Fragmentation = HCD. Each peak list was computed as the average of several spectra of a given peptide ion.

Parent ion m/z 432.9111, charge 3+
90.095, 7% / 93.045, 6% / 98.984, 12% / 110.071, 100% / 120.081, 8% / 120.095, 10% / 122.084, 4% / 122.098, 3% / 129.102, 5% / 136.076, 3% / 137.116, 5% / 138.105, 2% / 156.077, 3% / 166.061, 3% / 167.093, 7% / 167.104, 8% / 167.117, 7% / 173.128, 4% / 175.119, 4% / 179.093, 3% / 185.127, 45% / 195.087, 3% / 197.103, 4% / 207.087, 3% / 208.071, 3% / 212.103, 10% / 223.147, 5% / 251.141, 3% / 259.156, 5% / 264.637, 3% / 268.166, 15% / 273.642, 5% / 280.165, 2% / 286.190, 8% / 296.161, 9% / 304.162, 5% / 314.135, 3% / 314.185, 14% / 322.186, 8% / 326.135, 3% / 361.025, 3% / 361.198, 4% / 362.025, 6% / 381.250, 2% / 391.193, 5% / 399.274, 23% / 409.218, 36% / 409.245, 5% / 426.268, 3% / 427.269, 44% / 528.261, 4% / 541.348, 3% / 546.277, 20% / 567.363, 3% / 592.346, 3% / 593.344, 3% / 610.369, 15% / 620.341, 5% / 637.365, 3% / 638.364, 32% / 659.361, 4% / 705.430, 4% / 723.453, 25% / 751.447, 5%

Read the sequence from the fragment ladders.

Precursor m/z 432.9111 at 3+ works out to 1295.711 Da neutral mass.

Reading from the C-terminal end, the y series starts at water plus a proton (19.018):
y1 185.127: +166.109 = R(+10.01)
y2 322.186: +137.059 = H
y3 409.218: +87.032 = S
y4 546.277: +137.059 = H
y5 659.361: +113.084 = L/I
End of the y ladder to MH+: 637.36 = a gap that this step does not resolve

Reading the b ions from the N-terminus, with a proton (1.007) as the start:
b? 314.185: +313.178 = a gap that this step does not resolve
b? 427.269: +113.084 = L/I
b? 638.364: +211.095 = a gap that may be N + P (this step gives no order)
b? 751.447: +113.083 = L/I

From these steps alone: <313.178>L<211.095>LHSHR[Label:13C(6)15N(4)]. Mass does not tell L from I, so L stands for either.

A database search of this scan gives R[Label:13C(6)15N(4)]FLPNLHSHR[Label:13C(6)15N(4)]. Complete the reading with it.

R[Label:13C(6)15N(4)]F weighs 313.178, for the gap of 313.178.
PN weighs 211.096, for the gap of 211.095.
Calculated mass 1295.711 Da; observed 1295.711 Da.

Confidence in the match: 99%
Explained peaks:
110.071  H immonium
185.127  y1
427.269  b3
409.218  y3
638.364  b5
723.453  a6
399.274  a3
546.277  y4
610.369  a5
314.185  b2
212.103  internal-PN
322.186  y2
120.081  F immonium
286.190  a2
167.117  y1-H2O
273.642  y4++
751.447  b6
659.361  y5
528.261  y4-H2O
264.637  y4-H2O++